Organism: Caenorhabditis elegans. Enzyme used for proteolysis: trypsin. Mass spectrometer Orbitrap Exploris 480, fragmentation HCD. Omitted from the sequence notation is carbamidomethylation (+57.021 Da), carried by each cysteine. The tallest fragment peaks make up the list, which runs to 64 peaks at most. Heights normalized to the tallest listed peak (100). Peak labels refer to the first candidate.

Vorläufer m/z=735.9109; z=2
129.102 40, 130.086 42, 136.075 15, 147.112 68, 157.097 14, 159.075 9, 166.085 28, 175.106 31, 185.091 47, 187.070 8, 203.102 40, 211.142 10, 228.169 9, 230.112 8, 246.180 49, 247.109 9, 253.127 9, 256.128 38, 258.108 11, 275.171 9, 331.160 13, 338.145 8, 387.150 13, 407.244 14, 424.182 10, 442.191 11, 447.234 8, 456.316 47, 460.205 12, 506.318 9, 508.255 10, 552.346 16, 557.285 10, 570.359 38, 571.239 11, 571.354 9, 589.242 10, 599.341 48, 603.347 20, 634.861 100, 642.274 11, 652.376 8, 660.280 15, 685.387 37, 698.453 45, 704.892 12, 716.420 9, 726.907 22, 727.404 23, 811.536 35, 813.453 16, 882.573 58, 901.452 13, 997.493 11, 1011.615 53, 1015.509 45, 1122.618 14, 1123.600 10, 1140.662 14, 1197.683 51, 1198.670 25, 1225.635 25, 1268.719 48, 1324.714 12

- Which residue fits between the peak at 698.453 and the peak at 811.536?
  The residue mass of leucine or isoleucine (L/I) is 113.084, which matches the gap of 113.083.

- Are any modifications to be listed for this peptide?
  Modifications to report: none.

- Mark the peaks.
  634.861 y12++; 147.112 y1; 882.573 y8; 1011.615 y9; 1197.683 y11; 246.180 y2; 599.341 y11++; 1268.719 y12; 185.091 b2-H2O; 456.316 y4; 1015.509 b10; 698.453 y6; 130.086 y1-NH3; 203.102 b2; 129.102 y1-H2O; 256.128 b3-H2O; 570.359 y5; 685.387 y13++; 811.536 y7; 175.106 a2; 1225.635 b12; 727.404 p-NH3++; 726.907 p-H2O++; 660.280 b7; 1140.662 y10; 387.150 internal-AGEE; 901.452 b9; 331.160 b4; 460.205 b5; 1324.714 b13; 258.108 internal-AGE; 997.493 b10-H2O; 642.274 b7-H2O; 442.191 b5-H2O; 571.239 b6-H2O; 211.142 internal-PL; 508.255 b10++; 589.242 b6; 159.075 internal-GE-CO; 506.318 y9++; 228.169 y2-H2O; 187.070 internal-GE; 230.112 internal-TAG

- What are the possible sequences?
  TTAGEEALKNPLVK (prob. 99%)

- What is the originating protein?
  Importin N-terminal domain-containing protein (xpo-1, Q23089), residues 743 to 756.

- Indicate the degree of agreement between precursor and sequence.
  That is an error of -1.2 ppm, since the calculated m/z is 735.9118.